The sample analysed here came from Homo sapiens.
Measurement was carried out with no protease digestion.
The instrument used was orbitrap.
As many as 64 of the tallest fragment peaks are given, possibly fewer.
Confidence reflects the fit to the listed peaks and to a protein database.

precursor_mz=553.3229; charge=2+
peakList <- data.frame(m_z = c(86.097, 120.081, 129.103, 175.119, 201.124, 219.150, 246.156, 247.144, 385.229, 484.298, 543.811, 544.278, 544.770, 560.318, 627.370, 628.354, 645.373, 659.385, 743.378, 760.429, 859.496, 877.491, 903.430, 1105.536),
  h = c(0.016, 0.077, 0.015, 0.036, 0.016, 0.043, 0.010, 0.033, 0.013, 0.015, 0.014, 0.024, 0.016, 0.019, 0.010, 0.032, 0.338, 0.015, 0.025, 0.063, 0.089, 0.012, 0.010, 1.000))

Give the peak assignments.
imm(F) 120.081
y1 175.119
a2 219.150
b2 247.144
y4 560.318
y5 659.385
y6 760.429
y7 859.496

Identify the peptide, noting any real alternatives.
FVVTVKQER 99%